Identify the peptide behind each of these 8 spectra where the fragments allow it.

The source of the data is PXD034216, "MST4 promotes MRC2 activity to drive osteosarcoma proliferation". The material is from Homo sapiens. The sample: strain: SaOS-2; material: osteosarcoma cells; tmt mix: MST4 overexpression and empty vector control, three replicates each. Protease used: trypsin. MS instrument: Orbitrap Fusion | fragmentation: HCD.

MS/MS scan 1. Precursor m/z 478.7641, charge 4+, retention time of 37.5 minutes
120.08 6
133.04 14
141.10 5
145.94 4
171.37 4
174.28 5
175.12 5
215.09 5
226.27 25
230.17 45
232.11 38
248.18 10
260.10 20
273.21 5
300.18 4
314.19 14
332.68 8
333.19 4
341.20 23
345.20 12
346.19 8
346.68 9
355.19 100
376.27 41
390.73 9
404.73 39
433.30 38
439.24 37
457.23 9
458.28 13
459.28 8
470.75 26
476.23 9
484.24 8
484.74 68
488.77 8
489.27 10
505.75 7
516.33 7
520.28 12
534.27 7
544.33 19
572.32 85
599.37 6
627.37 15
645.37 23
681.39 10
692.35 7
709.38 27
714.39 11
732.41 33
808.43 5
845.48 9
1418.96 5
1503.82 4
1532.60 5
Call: (+229.16)-DLNHVC(+57.02)VISET(-18.01)GK(+229.16) - medium, 80%; alternatively (+229.16)-DLNHVC(+57.02)VISE(-18.01)TGK(+229.16) - very low, 5%
Measured neutral mass: 1911.027 Da
Fragment assignments (best match): {"376.27": "y1", "433.30": "y2", "516.33": "y3", "645.37": "y4", "732.41": "y5", "845.48": "y6", "345.20": "b1", "458.28": "b2", "572.32": "b3", "709.38": "b4", "355.19": "b4(2+)", "404.73": "b5(2+)", "484.74": "b6(2+)", "534.27": "b7(2+)", "627.37": "y4-H2O", "314.19": "y4-H2O(2+)", "714.39": "y5-H2O", "692.35": "b4-NH3", "346.19": "b4-H2O(2+)", "346.68": "b4-NH3(2+)", "476.23": "b6-NH3(2+)", "544.33": "a3", "232.11": "internal-VC(+57.02)-CO", "260.10": "internal-VC(+57.02)", "133.04": "imm. C(cam)", "230.17": "cleaved tag"}

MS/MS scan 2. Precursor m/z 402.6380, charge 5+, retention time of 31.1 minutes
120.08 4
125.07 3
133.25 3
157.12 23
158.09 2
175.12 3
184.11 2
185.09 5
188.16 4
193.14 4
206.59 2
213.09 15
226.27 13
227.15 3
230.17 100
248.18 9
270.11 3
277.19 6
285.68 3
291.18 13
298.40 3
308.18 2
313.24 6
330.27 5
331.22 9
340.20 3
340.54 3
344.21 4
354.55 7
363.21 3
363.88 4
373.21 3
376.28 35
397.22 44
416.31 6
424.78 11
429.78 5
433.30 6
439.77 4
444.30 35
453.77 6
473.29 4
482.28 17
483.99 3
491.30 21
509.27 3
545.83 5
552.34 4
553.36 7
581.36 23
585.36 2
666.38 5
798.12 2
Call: (+229.16)-TLHPDLGT(-18.01)DK(+229.16)DK(+229.16) - low, 50%; alternatively (+229.16)-TLHPDLGTD(-18.01)K(+229.16)DK(+229.16) - low, 40%
Measured neutral mass: 2008.154 Da
Fragment assignments (best match): {"376.28": "y1", "491.30": "y2", "424.78": "y3(2+)", "666.38": "y8(2+)", "331.22": "b1", "444.30": "b2", "581.36": "b3", "291.18": "b3(2+)", "397.22": "b5(2+)", "453.77": "b6(2+)", "482.28": "b7(2+)", "473.29": "y2-H2O", "416.31": "a2", "553.36": "a3", "185.09": "internal-PD-CO", "213.09": "internal-PD", "230.17": "cleaved tag"}

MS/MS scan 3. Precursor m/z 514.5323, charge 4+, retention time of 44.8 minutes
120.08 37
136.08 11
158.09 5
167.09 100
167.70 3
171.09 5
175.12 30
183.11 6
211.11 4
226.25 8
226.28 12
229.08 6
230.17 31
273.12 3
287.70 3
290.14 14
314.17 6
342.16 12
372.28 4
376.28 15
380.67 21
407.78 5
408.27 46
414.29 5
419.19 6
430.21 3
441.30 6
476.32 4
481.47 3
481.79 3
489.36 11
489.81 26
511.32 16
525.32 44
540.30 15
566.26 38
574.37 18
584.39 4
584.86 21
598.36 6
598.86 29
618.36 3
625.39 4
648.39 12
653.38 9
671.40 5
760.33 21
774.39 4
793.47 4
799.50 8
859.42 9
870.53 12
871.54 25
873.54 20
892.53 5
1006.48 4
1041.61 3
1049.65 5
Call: (+229.16)-LK(+229.16)DYAFVH(+57.02)FEDR - fairly high, 90%
Modifications: a TMT 6/10/11-plex tag on the N-terminus, a TMT 6/10/11-plex tag on K2 and carbamidomethylation on H8; Error: +0.5 ppm; Measured neutral mass: 2054.100 Da
Fragment assignments: {"175.12": "y1", "290.14": "y2", "419.19": "y3", "566.26": "y4", "760.33": "y5", "380.67": "y5(2+)", "859.42": "y6", "430.21": "y6(2+)", "1006.48": "y7", "408.27": "b3(2+)", "489.81": "b4(2+)", "1049.65": "b5", "525.32": "b5(2+)", "598.86": "b6(2+)", "648.39": "b7(2+)", "158.09": "y1-NH3", "273.12": "y2-NH3", "120.08": "imm. F", "136.08": "imm. Y", "230.17": "cleaved tag"}

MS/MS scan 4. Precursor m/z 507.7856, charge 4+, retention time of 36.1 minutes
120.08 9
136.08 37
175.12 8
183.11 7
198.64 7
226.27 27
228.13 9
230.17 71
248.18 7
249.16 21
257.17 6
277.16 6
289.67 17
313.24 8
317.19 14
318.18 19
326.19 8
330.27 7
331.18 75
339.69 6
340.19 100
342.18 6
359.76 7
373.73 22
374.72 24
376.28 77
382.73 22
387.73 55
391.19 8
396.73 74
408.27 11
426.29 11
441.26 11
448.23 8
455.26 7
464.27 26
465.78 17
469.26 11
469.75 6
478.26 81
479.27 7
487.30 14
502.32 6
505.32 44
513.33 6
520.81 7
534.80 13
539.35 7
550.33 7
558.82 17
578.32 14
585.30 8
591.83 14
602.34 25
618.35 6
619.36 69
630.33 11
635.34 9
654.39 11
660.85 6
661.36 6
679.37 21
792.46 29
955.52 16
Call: (+229.16)-PNHTIYINNLNEK(+229.16) - high, 99%
Modifications: a TMT 6/10/11-plex tag on the N-terminus and a TMT 6/10/11-plex tag on K13; Error: -3.6 ppm; Measured neutral mass: 2027.113 Da
Fragment assignments: {"376.28": "y1", "505.32": "y2", "619.36": "y3", "441.26": "b2", "578.32": "b3", "289.67": "b3(2+)", "679.37": "b4", "340.19": "b4(2+)", "792.46": "b5", "396.73": "b5(2+)", "955.52": "b6", "478.26": "b6(2+)", "534.80": "b7(2+)", "591.83": "b8(2+)", "487.30": "y2-H2O", "602.34": "y3-NH3", "661.36": "b4-H2O", "331.18": "b4-H2O(2+)", "387.73": "b5-H2O(2+)", "469.26": "b6-H2O(2+)", "469.75": "b6-NH3(2+)", "550.33": "a3", "228.13": "internal-IN", "249.16": "internal-IY-CO", "277.16": "internal-IY", "342.18": "internal-INN", "391.19": "internal-YIN", "455.26": "internal-INNL", "136.08": "imm. Y", "230.17": "cleaved tag"}

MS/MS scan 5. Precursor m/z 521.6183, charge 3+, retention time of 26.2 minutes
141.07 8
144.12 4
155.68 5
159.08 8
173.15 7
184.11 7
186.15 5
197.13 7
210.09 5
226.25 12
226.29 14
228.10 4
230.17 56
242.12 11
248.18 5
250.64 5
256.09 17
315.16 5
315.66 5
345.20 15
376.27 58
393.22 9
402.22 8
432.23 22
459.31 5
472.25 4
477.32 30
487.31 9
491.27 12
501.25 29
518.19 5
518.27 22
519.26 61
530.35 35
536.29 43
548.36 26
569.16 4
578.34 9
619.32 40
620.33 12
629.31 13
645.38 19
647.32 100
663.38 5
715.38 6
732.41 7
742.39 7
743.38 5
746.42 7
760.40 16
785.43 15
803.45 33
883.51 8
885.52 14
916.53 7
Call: (+229.16)-DSSQLGT(-18.01)DATK(+229.16) - low, 45%; alternatively (+229.16)-DSSQLGTD(-18.01)ATK(+229.16) - very low, 35%; alternatively (+229.16)-DSSQLGTDAT(-18.01)K(+229.16) - very low, 5%
Measured neutral mass: 1561.833 Da
Fragment assignments (best match): {"376.27": "y1", "477.32": "y2", "548.36": "y3", "663.38": "y4", "746.42": "y5", "803.45": "y6", "402.22": "y6(2+)", "916.53": "y7", "345.20": "b1", "432.23": "b2", "519.26": "b3", "647.32": "b4", "760.40": "b5", "459.31": "y2-H2O", "530.35": "y3-H2O", "645.38": "y4-H2O", "785.43": "y6-H2O", "393.22": "y6-H2O(2+)", "501.25": "b3-H2O", "629.31": "b4-H2O", "742.39": "b5-H2O", "491.27": "a3", "619.32": "a4", "732.41": "a5", "141.07": "internal-GT(-18.01)", "256.09": "internal-GT(-18.01)D", "230.17": "cleaved tag"}

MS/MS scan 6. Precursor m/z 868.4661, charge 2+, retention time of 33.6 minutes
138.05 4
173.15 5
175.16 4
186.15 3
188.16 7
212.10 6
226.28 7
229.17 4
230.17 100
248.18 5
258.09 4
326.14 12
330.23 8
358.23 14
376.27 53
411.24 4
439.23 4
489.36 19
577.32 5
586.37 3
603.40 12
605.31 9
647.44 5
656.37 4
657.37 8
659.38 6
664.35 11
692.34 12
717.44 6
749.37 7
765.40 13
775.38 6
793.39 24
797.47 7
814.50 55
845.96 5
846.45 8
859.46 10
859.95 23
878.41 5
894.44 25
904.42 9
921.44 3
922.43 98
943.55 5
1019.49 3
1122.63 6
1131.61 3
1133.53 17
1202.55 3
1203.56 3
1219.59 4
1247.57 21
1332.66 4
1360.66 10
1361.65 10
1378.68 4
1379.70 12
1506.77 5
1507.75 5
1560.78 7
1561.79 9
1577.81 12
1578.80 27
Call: none found
Measured neutral mass: 1734.918 Da

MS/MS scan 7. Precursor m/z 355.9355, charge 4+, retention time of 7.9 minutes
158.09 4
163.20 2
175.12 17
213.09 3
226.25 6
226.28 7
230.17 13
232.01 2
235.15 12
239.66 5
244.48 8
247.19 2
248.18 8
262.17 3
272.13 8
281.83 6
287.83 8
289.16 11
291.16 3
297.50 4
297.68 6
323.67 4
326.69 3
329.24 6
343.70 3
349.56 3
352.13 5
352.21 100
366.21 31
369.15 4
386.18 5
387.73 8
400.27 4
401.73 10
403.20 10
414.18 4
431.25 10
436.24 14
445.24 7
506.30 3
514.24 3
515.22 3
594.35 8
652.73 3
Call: (+229.16)-VAH(+57.02)HASENNR - fairly high, 90%
Modifications: a TMT 6/10/11-plex tag on the N-terminus and carbamidomethylation on H3; Error: -2.9 ppm; Measured neutral mass: 1419.713 Da
Fragment assignments: {"175.12": "y1", "289.16": "y2", "403.20": "y3", "329.24": "b1", "400.27": "b2", "594.35": "b3", "297.68": "b3(2+)", "366.21": "b4(2+)", "244.48": "b4(3+)", "401.73": "b5(2+)", "445.24": "b6(2+)", "158.09": "y1-NH3", "272.13": "y2-NH3", "386.18": "y3-NH3", "514.24": "y4-H2O", "515.22": "y4-NH3", "436.24": "b6-H2O(2+)", "230.17": "cleaved tag"}

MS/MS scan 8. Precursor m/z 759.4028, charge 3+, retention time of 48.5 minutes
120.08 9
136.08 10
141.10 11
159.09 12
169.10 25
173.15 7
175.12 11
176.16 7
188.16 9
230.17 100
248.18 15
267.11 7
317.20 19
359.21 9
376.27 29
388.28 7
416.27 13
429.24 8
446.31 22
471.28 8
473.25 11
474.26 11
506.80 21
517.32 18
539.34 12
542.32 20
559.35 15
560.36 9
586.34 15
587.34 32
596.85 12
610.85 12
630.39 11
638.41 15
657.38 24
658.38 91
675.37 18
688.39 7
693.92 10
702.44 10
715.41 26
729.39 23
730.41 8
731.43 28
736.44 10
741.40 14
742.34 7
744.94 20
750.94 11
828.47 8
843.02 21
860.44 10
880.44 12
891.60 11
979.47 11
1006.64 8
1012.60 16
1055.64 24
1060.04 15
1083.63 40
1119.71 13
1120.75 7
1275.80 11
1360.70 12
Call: (+229.16)-SVTPDMMEEMYK(+229.16)K(+229.16) - medium, 80%
Measured neutral mass: 2275.187 Da
Fragment assignments: {"376.27": "y1", "880.44": "y10(2+)", "317.20": "b1", "416.27": "b2", "517.32": "b3", "729.39": "b5", "860.44": "b6", "388.28": "a2", "136.08": "imm. Y", "230.17": "cleaved tag"}